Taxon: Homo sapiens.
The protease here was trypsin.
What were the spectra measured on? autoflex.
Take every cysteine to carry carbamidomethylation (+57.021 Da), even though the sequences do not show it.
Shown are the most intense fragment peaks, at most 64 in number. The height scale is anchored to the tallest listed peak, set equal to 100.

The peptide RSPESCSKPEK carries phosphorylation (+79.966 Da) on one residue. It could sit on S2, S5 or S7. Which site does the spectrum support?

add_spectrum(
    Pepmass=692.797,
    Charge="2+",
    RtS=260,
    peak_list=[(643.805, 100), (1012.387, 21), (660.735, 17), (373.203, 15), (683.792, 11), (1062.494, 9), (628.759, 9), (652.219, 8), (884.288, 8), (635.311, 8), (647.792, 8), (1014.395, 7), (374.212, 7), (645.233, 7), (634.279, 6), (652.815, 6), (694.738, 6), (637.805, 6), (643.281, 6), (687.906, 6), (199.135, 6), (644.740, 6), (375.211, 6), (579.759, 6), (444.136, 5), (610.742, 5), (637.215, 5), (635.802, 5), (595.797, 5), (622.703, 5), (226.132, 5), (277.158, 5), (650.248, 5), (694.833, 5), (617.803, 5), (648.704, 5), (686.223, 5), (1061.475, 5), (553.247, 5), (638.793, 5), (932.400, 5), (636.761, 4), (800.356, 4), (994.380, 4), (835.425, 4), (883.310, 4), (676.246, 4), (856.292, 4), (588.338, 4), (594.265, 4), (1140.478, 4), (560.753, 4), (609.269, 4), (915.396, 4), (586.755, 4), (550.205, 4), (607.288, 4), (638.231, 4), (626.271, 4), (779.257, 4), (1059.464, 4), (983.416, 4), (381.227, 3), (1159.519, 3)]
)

Site = S2; peptide = RS(ph)PESCSKPEK. b4 at 550.205 and y9 at 1061.475: consistent with S2, not with S5. Localization to S2 is in line with b4 at 550.205, y5 at 588.338 and y9 at 1061.475; localization to S7 is not.

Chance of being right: 98%
Peak assignments: 226.132 b2-H3PO4, 373.203 y3, 550.205 b4, 588.338 y5, 610.742 b10-H2O(2+), 643.805 prec-H3PO4(2+), 683.792 prec-H2O(2+), 779.257 b6-H2O, 856.292 a7, 884.288 b7, 994.380 b8-H2O, 1012.387 b8, 1061.475 y9